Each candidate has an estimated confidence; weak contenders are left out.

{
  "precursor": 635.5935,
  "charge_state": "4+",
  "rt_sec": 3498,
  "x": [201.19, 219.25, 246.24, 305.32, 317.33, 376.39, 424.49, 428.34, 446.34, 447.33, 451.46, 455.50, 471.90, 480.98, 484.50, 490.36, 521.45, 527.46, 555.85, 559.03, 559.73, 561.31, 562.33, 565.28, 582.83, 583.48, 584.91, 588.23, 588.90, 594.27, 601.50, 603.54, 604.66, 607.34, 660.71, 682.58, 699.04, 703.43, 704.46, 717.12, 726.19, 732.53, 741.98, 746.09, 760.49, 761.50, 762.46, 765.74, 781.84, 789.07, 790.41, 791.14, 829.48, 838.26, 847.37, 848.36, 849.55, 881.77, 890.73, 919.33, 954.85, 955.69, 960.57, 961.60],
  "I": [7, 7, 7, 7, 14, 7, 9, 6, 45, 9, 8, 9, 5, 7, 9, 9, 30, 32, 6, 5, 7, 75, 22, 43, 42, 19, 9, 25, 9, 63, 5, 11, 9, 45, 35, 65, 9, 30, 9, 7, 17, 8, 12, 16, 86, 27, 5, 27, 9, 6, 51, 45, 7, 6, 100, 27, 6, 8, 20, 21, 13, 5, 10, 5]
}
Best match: (itraq8)-ANLEK(itraq8)AQSELSGAADEAAR
Confidence: almost certain, 99%
Molecular formula: C92[13C]14H179N31[15N]2O38 | Intensity explained: 58% | Bonds covered: 15 of 18 | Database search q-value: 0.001 | Order not fixed by the main ion series: L3-E4, A6-Q7, A18-R19
Peak annotations: y9 or b10^2+ (847.37), y8 (760.49), y5 (561.31), b7^2+ (682.58), b9^2+ (790.41), y4 (446.34), b5^2+ (582.83), y7 (703.43), y8 isotope (761.50), y5 isotope (562.33), b12^2+ (919.33), b11^2+ (890.73), b8^2+ (726.19), y3 (317.33), b13^2+ (954.85), b3 or y15^3+ (603.54), y10 (960.57), y9^2+ (424.49), y12^2+ (588.90), y4 isotope (447.33), y7 isotope (704.46), b2 (490.36), b4 (732.53), b11-H2O^2+ (881.77), y2 (246.24), b1 (376.39), y9-H2O (829.48), y10^2+ (480.98), y4-H2O (428.34), b10-H2O^2+ (838.26), y10-H2O^2+ (471.90), y10 isotope (961.60)

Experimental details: Taxon: Rattus rattus. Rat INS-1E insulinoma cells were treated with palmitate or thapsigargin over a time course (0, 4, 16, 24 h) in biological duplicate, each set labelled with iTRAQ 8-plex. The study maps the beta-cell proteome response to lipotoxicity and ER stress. Experimental condition: material: INS-1E insulinoma cells; strain: INS-1E. Enzyme used for proteolysis: trypsin. Instrument and fragmentation method: LTQ Orbitrap Velos, CID. Fragment masses are of low resolution, good to about 0.5 m/z.